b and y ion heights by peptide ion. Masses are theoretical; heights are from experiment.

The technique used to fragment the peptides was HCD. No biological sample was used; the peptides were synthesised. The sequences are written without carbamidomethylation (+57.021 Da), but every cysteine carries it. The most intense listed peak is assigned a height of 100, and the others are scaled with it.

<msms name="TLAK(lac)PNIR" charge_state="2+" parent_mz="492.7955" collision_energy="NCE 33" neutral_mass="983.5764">
<x>175.119 215.139 250.153 286.176 288.203 350.211 385.730 402.246 442.272 486.292 499.299 583.345 699.415 770.452 883.536</x>
<height>6 20 1 3 1 4 2 1 1 1 75 3 22 100 3</height>
<annotation>"y1" "b2" "y4(2+)" "b3" "y2" "y5(2+)" "y6(2+)" "y3" "y7(2+)" "b4" "y4" "b5" "y5" "y6" "y7"</annotation>
</msms>

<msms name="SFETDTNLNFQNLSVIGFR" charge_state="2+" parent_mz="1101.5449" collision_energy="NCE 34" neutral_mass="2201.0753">
<x>175.119 235.108 322.187 364.150 379.209 465.198 492.293 591.361 678.393 681.273 791.477 795.316 905.520 908.400 1033.579 1180.647 1294.690 1407.774 1521.817 1622.865 1737.892</x>
<height>53 43 5 17 65 7 44 18 42 11 17 6 41 14 52 58 100 51 36 16 10</height>
<annotation>"y1" "b2" "y2" "b3" "y3" "b4" "y4" "y5" "y6" "b6" "y7" "b7" "y8" "b8" "y9" "y10" "y11" "y12" "y13" "y14" "y15"</annotation>
</msms>

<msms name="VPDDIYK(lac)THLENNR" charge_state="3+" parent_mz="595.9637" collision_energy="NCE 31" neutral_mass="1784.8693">
<x>175.119 197.128 289.162 312.155 323.169 391.699 403.205 427.182 442.223 502.750 532.247 540.266 542.281 571.280 623.812 645.331 680.354 692.343 737.868 749.365 782.390 795.381 806.386 843.908 883.438 1083.554 1246.617</x>
<height>15 15 4 100 2 9 13 5 10 1 22 4 24 1 56 28 30 1 48 5 20 62 1 33 22 3 1</height>
<annotation>"y1" "b2" "y2" "b3" "y5(2+)" "y6(2+)" "y3" "b4" "y7(2+)" "b8(2+)" "y4" "b5" "y8(2+)" "b9(2+)" "y9(2+)" "y5" "y10(2+)" "b11(2+)" "y11(2+)" "b12(2+)" "y6" "y12(2+)" "b13(2+)" "y13(2+)" "y7" "y8" "y9"</annotation>
</msms>

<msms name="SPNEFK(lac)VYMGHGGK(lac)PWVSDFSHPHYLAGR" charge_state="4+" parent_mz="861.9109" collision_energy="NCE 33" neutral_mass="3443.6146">
<x>175.119 185.092 232.140 299.135 303.178 358.696 407.222 416.262 428.178 475.751 575.246 579.325 590.290 592.802 693.831 716.384 740.696 743.365 759.703 775.362 803.372 813.437 836.405 857.738 874.430 884.931 890.761 910.420 950.495 957.466 1006.489 1010.461 1037.528 1042.011 1049.503 1087.517 1110.540 1139.051 1184.596 1204.571 1286.103 1299.623 1386.655 1485.723 1676.774 1768.855</x>
<height>21 21 4 7 7 5 19 11 27 5 6 18 4 10 13 13 10 14 5 12 13 100 10 7 8 42 14 22 12 8 9 5 13 13 4 4 5 8 12 7 6 6 22 8 4 8</height>
<annotation>"y1" "b2" "y2" "b3" "y3" "y6(2+)" "y7(2+)" "y4" "b4" "y8(2+)" "b5" "y5" "y15(3+)" "y10(2+)" "y12(2+)" "y6" "y19(3+)" "y13(2+)" "y20(3+)" "b6" "b20(3+)" "y7" "y14(2+)" "y22(3+)" "b7" "y15(2+)" "y23(3+)" "b23(3+)" "y8" "y24(3+)" "y25(3+)" "b25(3+)" "y9" "y18(2+)" "y26(3+)" "y27(3+)" "y19(2+)" "y20(2+)" "y10" "y21(2+)" "y22(2+)" "y11" "y12" "y13" "b14" "y15"</annotation>
</msms>